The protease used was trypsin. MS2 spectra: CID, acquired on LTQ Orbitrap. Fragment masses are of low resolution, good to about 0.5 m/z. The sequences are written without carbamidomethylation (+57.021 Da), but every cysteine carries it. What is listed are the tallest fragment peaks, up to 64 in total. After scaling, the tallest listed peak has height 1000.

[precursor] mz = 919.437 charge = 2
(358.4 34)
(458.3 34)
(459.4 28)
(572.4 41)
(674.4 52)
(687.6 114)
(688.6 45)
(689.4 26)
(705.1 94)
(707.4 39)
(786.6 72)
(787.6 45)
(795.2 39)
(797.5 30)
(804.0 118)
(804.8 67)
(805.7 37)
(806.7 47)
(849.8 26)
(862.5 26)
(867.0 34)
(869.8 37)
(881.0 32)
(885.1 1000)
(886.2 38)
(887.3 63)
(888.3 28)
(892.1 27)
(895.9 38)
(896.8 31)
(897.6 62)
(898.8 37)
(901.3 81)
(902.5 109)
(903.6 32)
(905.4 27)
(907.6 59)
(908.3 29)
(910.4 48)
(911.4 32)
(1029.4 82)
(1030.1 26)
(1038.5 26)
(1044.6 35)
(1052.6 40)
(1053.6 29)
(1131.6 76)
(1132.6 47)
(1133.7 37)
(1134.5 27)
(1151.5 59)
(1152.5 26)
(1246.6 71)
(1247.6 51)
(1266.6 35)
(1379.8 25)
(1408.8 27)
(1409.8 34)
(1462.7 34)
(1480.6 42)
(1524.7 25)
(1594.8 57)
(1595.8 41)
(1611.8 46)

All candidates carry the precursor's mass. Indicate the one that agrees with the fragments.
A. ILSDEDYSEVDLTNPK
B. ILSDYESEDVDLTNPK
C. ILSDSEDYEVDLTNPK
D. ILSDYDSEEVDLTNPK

Answer: D
Series b and y, matched ions: 18 for A, 20 for B, 18 for C and 22 for D.

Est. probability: 0.99
Explained peaks: 358.4: y3 | 458.3: y8^2 | 572.4: y5 | 687.6: y6 | 688.6: y6 M+1 | 705.1: y12^2 | 707.4: b6 | 786.6: y7 | 787.6: y7 M+1 | 897.6: y8-18 | 898.8: y8-18 M+1 | 905.4: b8-18 | 1044.6: y9 | 1052.6: b9 | 1053.6: b9 M+1 | 1131.6: y10 | 1132.6: y10 M+1 | 1151.5: b10 | 1152.5: b10 M+1 | 1246.6: y11 | 1247.6: y11 M+1 | 1266.6: b11 | 1379.8: b12 | 1409.8: y12 | 1462.7: b13-18 | 1480.6: b13 | 1524.7: y13 | 1611.8: y14